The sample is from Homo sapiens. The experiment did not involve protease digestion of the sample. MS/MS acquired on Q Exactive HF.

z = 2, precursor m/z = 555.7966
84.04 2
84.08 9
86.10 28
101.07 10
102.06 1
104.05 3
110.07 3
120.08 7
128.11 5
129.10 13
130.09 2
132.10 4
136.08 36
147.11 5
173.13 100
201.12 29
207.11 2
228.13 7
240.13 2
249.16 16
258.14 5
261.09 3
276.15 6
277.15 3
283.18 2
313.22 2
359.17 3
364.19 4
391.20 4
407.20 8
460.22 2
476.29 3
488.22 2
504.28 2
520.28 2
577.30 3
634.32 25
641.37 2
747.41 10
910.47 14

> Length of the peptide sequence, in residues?
10 residues in total.

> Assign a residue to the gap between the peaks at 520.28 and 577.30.
The observed gap, 57.02, agrees with the residue mass of glycine (G), 57.02.

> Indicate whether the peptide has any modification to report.
No, none.

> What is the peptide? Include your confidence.
TVYIGGLMEK - almost certain, 99%

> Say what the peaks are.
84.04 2 immonium E-18
84.08 9 immonium K-17
86.10 28 immonium L/I
101.07 10 unassigned
102.06 1 immonium E
104.05 3 immonium M
110.07 3 unassigned
120.08 7 unassigned
128.11 5 unassigned
129.10 13 y1-18
130.09 2 y1-17
132.10 4 unassigned
136.08 36 immonium Y
147.11 5 y1
173.13 100 a2
201.12 29 b2
207.11 2 unassigned
228.13 7 IGG internal
240.13 2 unassigned
249.16 16 YI-28 internal
258.14 5 y2-18
261.09 3 ME internal
276.15 6 y2
277.15 3 YI internal
283.18 2 unassigned
313.22 2 unassigned
359.17 3 GGLM internal
364.19 4 b3
391.20 4 YIGG internal
407.20 8 y3
460.22 2 unassigned
476.29 3 unassigned
488.22 2 unassigned
504.28 2 unassigned
520.28 2 y4
577.30 3 y5
634.32 25 y6
641.37 2 unassigned
747.41 10 y7
910.47 14 y8

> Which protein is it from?
UDP-glucuronosyltransferase 3A1 (UGT3A1, Q6NUS8), residues 265 to 274.

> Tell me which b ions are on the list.
b2 and b3.